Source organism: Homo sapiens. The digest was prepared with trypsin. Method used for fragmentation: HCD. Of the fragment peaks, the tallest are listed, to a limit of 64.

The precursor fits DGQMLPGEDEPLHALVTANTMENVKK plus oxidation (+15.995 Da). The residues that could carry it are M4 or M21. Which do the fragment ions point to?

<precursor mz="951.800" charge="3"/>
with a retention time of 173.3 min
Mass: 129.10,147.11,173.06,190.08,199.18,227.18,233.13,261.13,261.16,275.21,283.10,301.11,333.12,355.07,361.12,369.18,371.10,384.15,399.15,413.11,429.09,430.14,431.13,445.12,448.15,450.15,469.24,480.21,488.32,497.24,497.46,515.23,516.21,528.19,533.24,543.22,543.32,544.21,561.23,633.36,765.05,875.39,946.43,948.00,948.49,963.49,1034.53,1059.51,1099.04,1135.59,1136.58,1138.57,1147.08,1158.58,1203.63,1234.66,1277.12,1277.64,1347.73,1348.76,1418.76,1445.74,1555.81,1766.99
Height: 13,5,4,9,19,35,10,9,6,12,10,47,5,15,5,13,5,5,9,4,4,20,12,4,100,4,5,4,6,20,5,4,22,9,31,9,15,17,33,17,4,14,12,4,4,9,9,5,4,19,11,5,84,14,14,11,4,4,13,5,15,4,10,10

The modification lies on M4, hence DGQM[+15.9949]LPGEDEPLHALVTANTMENVKK. Checked against b4 at 448.15, b5 at 561.23 and y21(2+) at 1147.08: M4 fits, no fit for M21.

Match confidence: firm, 99%
Marked peaks: 129.10 y1-H2O; 147.11 y1; 173.06 b2; 233.13 internal M[+15.9949]L-CO; 261.13 internal M[+15.9949]L; 275.21 y2; 283.10 b3-H2O; 301.11 b3; 333.12 internal GQM[+15.9949]; 384.15 b4-CH4SO; 399.15 internal PGED; 430.14 b4-H2O; 431.13 b4-NH3; 448.15 b4; 488.32 y4; 497.24 b5-CH4SO; 528.19 internal PGEDE; 533.24 a5; 543.22 b5-H2O; 544.21 b5-NH3; 561.23 b5; 948.00 y17(2+); 963.49 y8; 1034.53 y9; 1135.59 y10; 1138.57 y21-NH3(2+); 1147.08 y21(2+); 1203.63 y22(2+); 1234.66 y11; 1277.12 y23(2+); 1347.73 y12; 1418.76 y13; 1555.81 y14